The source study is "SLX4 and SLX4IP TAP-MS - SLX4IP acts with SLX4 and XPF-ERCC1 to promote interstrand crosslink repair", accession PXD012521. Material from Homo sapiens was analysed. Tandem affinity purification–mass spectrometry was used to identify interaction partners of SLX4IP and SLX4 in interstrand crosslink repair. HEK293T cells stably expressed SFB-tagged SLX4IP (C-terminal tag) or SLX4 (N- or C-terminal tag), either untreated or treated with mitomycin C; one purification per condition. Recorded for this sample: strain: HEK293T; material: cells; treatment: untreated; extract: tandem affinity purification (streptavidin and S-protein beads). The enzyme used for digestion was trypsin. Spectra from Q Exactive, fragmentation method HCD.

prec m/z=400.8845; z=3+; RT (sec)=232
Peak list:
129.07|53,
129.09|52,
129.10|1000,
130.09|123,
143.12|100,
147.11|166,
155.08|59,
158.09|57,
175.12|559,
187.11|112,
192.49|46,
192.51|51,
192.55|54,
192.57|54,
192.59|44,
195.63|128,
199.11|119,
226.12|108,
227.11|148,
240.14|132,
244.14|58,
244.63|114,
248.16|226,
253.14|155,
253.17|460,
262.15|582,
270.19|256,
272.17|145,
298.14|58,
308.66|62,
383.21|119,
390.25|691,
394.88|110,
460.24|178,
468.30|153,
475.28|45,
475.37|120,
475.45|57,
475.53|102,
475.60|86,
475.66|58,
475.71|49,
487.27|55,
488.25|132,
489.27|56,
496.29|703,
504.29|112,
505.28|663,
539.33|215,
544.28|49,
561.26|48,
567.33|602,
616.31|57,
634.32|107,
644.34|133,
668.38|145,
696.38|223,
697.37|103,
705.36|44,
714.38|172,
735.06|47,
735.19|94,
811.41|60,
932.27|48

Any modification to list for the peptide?
Yes, modified as follows: deamidation on N7.

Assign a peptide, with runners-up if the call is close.
IRPEAEN[Deamidated]KSR, confident, 99%

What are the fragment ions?
496.29 = b4, 390.25 = y3, 505.28 = y4, 567.33 = b5, 262.15 = y2, 175.12 = y1, 253.17 = b2-NH3, 270.19 = b2, 696.38 = b6, 539.33 = a5, 253.14 = y4(2+), 468.30 = a4, 227.11 = internal-PE, 668.38 = a6, 240.14 = b4-NH3(2+), 488.25 = y4-NH3, 195.63 = y3(2+), 199.11 = internal-PE-CO, 383.21 = internal-RPE, 244.63 = y4-NH3(2+), 187.11 = y3-NH3(2+), 394.88 = precursor-H2O(3+), 634.32 = y5, 308.66 = y5-H2O(2+), 298.14 = internal-PEA, 244.14 = y4-H2O(2+), 616.31 = y5-H2O, 158.09 = y1-NH3, 487.27 = y4-H2O, 544.28 = y9(2+), 705.36 = y6

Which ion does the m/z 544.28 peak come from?
The ion observed at m/z 544.28 is y9(2+). It represents the last 9 residues (RPEAENKSR), charge 2+.

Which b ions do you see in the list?
b2, b4, b5 and b6.

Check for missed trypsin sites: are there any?
missed=1; after K8.